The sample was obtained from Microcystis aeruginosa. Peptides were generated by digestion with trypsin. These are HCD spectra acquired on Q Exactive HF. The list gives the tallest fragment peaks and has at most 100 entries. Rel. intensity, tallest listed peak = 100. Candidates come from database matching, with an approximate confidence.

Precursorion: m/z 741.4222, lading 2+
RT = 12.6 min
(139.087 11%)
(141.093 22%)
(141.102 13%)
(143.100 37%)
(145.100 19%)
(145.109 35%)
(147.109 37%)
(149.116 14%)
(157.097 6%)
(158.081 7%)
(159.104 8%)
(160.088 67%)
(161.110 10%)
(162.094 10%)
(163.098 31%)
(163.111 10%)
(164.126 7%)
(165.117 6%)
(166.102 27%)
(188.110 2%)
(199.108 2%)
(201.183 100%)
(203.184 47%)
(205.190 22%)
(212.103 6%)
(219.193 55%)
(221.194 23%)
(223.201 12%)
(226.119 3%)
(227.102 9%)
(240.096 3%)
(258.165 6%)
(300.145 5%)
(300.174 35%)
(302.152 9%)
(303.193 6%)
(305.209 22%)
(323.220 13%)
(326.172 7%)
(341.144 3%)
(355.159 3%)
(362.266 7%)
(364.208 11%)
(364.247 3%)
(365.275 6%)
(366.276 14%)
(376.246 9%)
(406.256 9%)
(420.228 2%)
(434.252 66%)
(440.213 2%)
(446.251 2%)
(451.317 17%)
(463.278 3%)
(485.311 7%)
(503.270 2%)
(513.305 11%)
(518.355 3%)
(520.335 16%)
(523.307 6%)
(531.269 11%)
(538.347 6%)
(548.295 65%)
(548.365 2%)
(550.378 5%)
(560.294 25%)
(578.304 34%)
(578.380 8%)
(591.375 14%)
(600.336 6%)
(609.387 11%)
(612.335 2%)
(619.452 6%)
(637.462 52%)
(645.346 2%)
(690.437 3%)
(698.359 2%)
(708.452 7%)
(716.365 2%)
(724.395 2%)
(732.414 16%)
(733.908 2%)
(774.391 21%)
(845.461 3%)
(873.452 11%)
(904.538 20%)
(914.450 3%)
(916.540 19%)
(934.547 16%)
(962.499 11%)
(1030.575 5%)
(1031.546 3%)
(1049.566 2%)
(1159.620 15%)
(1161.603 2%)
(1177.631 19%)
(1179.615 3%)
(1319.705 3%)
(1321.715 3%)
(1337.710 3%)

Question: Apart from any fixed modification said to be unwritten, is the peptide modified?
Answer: Yes, record an iTRAQ 8-plex tag on the N-terminus and an iTRAQ 8-plex tag on K8.

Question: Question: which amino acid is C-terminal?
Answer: Lysine, i.e. K.

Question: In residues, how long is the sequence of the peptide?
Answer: Residues: 8.

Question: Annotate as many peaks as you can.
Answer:
- cleaved tag, 305.209
- int. PEV, 326.172
- int. NPE, 341.144
- a1, 406.256
- b1, 434.252
- int. NPEV, 440.213
- y1, 451.317
- y2-H2O, 520.335
- b2-NH3, 531.269
- y2, 538.347
- b2, 548.295
- y3-H2O, 591.375
- y3, 609.387
- b3, 645.346
- y4-H2O, 690.437
- y4, 708.452
- precursor-H2O++, 732.414
- b4, 774.391
- a5, 845.461
- b5, 873.452
- y6-H2O, 916.540
- y6, 934.547
- y7-H2O, 1030.575

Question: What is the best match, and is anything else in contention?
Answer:
1. [iTRAQ8plex]-ENPEVASK[iTRAQ8plex], probability 99%

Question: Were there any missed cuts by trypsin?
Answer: No.